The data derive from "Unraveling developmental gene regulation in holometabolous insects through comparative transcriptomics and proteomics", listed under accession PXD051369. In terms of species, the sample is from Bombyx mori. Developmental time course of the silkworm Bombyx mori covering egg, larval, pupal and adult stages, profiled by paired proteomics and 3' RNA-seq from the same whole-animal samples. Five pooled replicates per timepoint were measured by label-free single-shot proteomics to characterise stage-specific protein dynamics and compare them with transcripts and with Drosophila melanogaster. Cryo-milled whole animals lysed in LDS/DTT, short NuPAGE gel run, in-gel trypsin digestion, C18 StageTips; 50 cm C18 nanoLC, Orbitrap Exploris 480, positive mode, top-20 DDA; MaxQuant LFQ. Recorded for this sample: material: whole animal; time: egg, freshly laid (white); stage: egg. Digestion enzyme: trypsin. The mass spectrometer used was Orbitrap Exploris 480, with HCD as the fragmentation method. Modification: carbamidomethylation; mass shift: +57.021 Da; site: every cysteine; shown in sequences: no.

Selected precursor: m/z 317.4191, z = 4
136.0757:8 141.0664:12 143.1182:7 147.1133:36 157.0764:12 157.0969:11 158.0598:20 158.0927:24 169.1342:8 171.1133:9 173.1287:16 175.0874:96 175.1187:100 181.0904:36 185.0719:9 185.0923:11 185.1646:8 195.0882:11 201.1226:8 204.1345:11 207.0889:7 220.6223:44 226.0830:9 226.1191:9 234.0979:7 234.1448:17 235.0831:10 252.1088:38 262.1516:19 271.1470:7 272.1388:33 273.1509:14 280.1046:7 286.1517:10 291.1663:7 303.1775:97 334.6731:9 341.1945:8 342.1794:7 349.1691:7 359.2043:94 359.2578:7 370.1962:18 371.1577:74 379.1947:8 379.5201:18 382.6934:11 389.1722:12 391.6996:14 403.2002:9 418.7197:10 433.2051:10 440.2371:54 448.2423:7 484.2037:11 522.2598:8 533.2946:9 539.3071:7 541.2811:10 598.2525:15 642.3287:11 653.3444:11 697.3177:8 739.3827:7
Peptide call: LQDKENVHGAR - 0.99
Molecular formula: C52H87N19O18 | Calculated monoisotopic mass: 1265.6476 Da | Explained intensity: 30% | Cleavages seen: 6 of 10 | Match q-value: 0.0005 | Source protein: ubiquitinyl hydrolase 1 (101740742, A0A8R2AWA1) | Location: 112-122 | Taxon: Bombyx mori | Neutral mass: 1265.647 Da | Order taken from the database: L1-K4, G9-A10
What each peak is: y1 175.12; y3 303.18; y4 440.24; y4^2+ 220.62; y1-17 158.09; y7^2+ 391.70; y6 653.34; y7-18^2+ 382.69; y3-17 286.15; y5 539.31